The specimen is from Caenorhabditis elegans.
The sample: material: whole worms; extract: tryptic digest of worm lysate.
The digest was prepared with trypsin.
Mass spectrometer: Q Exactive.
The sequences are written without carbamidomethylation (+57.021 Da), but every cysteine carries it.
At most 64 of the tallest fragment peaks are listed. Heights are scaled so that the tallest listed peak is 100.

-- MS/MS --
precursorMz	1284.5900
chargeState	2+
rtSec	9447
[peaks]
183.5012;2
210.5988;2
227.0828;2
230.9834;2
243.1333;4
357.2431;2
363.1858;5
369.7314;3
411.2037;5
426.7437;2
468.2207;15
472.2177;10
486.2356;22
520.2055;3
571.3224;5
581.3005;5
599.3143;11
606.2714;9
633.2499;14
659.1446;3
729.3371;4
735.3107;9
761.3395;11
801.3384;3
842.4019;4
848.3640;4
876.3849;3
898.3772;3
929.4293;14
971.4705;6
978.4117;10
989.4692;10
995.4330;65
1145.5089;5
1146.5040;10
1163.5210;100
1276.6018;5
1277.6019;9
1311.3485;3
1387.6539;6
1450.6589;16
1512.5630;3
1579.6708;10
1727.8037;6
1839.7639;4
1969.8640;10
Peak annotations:
363.1858	y(3)
606.2714	y(5)
735.3107	y(6)
898.3772	y(7)
995.4330	y(8)
1163.5210	y(10)
1276.6018	y(11)
1450.6589	y(13)
1969.8640	y(17)
243.1333	b(2)
486.2356	b(4)
599.3143	b(5)
842.4019	b(7)
989.4692	b(8)
978.4117	y(8)-NH3
1145.5089	y(10)-H2O
1146.5040	y(10)-NH3
411.2037	b(3)-H2O
468.2207	b(4)-H2O
581.3005	b(5)-H2O
971.4705	b(8)-H2O
1387.6539	b(12)-H2O
571.3224	a(5)
472.2177	WGID internal
520.2055	DQFE internal
633.2499	PYENE internal
761.3395	PYENEK internal
Matches:
- EIWGIDQFESSLPAPYENEKSE (confidence 99%)
Modifications: none
Calculated monoisotopic mass: 2567.1704 Da
Precursor mass error: -1.9 ppm
Intensity explained: 82%
Backbone bonds with an ion: 13 of 21
Taxon: Caenorhabditis elegans
Neutral mass: 2567.165 Da